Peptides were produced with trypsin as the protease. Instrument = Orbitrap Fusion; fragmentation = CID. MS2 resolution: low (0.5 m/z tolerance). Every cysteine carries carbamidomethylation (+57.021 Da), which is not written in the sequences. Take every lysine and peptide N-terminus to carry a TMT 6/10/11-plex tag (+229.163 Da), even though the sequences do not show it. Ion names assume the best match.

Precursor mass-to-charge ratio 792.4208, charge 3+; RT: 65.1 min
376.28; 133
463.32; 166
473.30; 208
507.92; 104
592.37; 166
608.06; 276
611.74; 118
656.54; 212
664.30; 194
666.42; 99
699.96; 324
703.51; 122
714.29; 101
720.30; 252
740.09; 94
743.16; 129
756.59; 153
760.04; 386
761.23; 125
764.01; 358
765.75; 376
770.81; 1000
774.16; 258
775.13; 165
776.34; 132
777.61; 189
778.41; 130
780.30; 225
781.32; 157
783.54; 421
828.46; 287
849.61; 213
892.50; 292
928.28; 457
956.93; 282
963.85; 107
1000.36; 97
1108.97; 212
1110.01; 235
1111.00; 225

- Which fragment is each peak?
  376.28 (y1 +K), 463.32 (y2 +S), 592.37 (y3 +E), 720.30 (y4 +Q), 849.61 (y5 +E), 507.92 (b6^2), 608.06 (b8^2 +AE), 664.30 (b9^2 +L), 699.96 (b10^2 +A), 764.01 (b11^2 +Q), 828.46 (b12^2 +E), 892.50 (b13^2 +Q), 956.93 (b14^2 +E)

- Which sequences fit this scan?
  EQERLEAELAQEQESK 99%

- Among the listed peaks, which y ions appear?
  y1, y2, y3, y4 and y5.

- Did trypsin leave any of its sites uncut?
  After R4; 1 in total.

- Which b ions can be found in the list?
  b6, b8, b9, b10, b11, b12, b13 and b14.